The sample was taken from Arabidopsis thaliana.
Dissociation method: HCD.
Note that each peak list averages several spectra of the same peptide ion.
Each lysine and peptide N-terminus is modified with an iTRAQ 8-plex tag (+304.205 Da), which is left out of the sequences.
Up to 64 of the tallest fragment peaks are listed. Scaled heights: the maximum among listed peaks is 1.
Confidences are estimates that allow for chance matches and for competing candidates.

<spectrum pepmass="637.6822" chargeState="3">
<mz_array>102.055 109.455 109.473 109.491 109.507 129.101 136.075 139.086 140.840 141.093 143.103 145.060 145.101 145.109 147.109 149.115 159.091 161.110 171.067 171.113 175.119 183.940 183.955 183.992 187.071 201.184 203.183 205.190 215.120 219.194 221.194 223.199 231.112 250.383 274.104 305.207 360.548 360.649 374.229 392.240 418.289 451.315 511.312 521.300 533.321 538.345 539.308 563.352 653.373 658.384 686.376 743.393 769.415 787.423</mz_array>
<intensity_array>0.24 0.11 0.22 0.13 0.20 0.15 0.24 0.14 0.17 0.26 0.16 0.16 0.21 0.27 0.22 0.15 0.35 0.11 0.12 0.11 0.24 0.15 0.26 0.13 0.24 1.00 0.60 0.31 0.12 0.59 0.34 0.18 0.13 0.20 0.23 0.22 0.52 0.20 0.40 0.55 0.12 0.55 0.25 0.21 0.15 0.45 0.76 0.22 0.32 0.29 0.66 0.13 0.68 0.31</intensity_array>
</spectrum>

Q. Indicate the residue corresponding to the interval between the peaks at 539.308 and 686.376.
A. The gap comes to 147.068. The residue that fits is phenylalanine (F), residue mass 147.068.

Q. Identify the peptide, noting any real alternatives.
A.
1) SFFTVSGEVDSK (99%)

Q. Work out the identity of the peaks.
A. immonium E 102.055, SGE internal 274.104, whole tag 305.207, b1+ 392.240, y1+ 451.315, a2+ 511.312, b2-H2O+ 521.300, y2+ 538.345, b2+ 539.308, y3+ 653.373, a3+ 658.384, b3+ 686.376, b4-H2O+ 769.415, b4+ 787.423

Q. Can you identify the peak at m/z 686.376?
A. The peak at m/z 686.376 belongs to b3+, i.e. the first 3 residues (SFF), charge 1+.